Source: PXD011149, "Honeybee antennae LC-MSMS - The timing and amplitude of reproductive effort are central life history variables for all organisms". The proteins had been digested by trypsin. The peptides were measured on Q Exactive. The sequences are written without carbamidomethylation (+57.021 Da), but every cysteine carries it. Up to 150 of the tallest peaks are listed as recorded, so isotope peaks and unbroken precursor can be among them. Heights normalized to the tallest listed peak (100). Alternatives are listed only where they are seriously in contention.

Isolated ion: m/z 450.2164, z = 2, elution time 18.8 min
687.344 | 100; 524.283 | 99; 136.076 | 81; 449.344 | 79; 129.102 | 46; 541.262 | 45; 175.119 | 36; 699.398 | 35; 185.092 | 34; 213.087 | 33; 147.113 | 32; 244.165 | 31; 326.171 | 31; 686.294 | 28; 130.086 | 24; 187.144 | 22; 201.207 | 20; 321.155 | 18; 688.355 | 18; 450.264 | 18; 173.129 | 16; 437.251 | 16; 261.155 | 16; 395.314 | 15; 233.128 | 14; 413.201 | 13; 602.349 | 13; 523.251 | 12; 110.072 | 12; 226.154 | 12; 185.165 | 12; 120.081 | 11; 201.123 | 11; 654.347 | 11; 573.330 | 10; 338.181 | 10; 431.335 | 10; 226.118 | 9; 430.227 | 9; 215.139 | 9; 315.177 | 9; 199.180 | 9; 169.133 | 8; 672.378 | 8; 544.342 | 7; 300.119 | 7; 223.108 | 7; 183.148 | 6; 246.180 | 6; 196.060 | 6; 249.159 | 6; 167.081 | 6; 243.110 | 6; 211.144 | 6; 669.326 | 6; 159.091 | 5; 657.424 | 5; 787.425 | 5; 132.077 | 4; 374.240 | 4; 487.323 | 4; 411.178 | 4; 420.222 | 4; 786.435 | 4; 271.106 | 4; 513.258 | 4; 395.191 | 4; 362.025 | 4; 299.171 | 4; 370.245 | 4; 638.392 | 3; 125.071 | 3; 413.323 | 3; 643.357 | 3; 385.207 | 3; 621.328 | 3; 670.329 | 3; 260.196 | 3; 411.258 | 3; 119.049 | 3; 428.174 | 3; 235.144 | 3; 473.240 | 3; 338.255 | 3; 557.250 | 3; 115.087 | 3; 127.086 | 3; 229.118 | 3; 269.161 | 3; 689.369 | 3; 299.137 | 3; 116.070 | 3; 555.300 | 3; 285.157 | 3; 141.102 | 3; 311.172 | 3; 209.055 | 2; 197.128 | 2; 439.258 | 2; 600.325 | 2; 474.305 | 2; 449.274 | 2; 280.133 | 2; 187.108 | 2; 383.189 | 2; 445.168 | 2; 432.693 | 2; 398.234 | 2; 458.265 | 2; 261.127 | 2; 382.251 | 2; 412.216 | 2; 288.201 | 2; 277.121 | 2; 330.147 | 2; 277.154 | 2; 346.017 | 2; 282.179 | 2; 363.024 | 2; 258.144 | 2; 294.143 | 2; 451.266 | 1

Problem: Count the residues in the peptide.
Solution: Residues: 7.

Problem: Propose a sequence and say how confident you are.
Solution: DPYSVYR (confident)

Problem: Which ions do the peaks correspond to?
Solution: imm Y at 136.08 | y1 at 175.12 | a2 at 185.09 | b2 at 213.09 | y2-17 at 321.16 | y2 at 338.18 | y3-17 at 420.22 | y3 at 437.25 | b4-18 at 445.17 | y4 at 524.28 | y5 at 687.34
Looks chimeric with: ISPDIINK (2+, m/z 450.26): y1 at 147.11 | b2 at 201.12 | y2 at 261.16 | y3 at 374.24 | b4 at 413.20 | y4 at 487.32 | y5 at 602.35 | y7 at 786.44